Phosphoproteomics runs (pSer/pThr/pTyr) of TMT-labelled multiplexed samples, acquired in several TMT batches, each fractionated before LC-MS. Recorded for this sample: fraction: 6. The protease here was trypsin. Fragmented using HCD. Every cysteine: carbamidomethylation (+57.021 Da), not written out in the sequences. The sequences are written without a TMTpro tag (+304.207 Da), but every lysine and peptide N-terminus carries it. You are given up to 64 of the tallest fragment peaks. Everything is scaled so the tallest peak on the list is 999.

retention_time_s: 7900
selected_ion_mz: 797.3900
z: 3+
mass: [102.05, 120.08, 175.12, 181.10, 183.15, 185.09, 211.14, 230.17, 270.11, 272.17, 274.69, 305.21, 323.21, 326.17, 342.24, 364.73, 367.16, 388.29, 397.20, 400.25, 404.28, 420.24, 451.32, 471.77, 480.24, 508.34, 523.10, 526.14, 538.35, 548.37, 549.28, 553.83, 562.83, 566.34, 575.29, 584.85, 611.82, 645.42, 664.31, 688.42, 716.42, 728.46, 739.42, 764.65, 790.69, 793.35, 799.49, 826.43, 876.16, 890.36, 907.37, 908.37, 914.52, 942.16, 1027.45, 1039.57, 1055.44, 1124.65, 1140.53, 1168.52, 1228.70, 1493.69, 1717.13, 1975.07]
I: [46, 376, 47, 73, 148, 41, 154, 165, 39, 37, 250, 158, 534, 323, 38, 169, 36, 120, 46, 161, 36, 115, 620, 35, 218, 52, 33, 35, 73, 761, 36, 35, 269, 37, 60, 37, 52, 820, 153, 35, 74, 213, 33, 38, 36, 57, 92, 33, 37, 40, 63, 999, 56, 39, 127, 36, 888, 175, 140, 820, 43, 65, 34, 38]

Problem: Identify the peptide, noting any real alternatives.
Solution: DEDEDFLPLDAT[Phospho]PPK
Certainty: 0.99
Other candidates: none found

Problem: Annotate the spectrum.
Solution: 451.32 is y1 | 548.37 is y2 | 274.69 is y2(2+) | 645.42 is y3 | 323.21 is y3(2+) | 826.43 is y4 | 611.82 is y8(2+) | 420.24 is b1 | 549.28 is b2 | 664.31 is b3 | 793.35 is b4 | 908.37 is b5 | 1055.44 is b6 | 1168.52 is b7 | 1493.69 is b10 | 728.46 is y4-98 | 364.73 is y4-98(2+) | 799.49 is y5-98 | 400.25 is y5-98(2+) | 914.52 is y6-98 | 1124.65 is y8-98 | 562.83 is y8-98(2+) | 890.36 is b5-18 | 1027.45 is a6 | 1140.53 is a7 | 183.15 is int(LP-28) | 211.14 is int(LP) | 326.17 is int(PLD) | 397.20 is int(PLDA) | 102.05 is Imm-E | 120.08 is Imm-F | 305.21 is cleaved tag

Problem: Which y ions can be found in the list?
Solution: y1, y2, y3, y4 and y8.

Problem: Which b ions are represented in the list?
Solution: b1, b2, b3, b4, b5, b6, b7 and b10.

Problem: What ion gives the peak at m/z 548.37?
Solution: The identity of the m/z 548.37 peak is y2: the last 2 residues (PK), charge 1+.